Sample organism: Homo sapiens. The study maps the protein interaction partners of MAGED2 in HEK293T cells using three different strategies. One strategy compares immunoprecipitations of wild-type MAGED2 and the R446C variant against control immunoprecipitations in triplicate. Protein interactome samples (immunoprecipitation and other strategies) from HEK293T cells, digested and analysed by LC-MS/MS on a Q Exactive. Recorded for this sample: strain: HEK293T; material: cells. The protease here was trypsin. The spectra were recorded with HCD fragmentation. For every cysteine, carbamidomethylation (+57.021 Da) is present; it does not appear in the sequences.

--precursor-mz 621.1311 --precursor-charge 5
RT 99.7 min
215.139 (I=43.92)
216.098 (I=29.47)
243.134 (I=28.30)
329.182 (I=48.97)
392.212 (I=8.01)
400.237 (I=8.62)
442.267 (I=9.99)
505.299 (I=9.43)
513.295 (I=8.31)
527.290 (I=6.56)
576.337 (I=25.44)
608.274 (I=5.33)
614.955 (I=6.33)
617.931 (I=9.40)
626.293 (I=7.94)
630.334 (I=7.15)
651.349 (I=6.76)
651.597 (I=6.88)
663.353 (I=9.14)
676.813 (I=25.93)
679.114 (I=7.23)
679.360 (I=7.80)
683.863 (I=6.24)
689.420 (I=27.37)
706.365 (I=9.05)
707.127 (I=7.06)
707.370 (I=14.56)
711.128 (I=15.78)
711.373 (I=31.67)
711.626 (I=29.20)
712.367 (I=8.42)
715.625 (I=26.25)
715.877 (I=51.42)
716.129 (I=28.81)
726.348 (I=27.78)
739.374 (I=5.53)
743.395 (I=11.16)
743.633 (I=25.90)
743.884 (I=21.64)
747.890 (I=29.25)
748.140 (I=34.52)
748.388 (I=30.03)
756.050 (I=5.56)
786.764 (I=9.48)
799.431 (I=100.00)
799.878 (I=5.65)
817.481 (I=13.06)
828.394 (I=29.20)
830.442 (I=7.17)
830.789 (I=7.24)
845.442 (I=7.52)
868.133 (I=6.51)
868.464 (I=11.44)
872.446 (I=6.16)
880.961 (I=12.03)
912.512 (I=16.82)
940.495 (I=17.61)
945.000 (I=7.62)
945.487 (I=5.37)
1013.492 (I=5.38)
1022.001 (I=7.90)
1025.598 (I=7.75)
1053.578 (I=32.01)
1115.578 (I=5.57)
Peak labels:
y4: 392.212
y5: 505.299
y6: 576.337
y7: 689.420
y8: 817.481
y15(2+): 845.442
y16(2+): 880.961
y17(2+): 945.000
y17(3+): 630.334
y18(3+): 663.353
y19(3+): 706.365
y20(2+): 1115.578
y21(3+): 786.764
y22(3+): 830.442
y23(3+): 868.133
b2: 243.134
b7: 872.446
b17(2+): 1022.001
y8-H2O(2+): 400.237
b6-H2O: 726.348
b13-H2O(2+): 748.388
b17-NH3(2+): 1013.492
a2: 215.139
y23(3+) 13C: 868.464
Matches:
- LEEQLMKLEVQATDREENKQIALGTSK [high, 99%]
Modified residues: none
Chemical formula: C131H225N37O47S
Bond coverage: 16 of 26
Protein's organism: Homo sapiens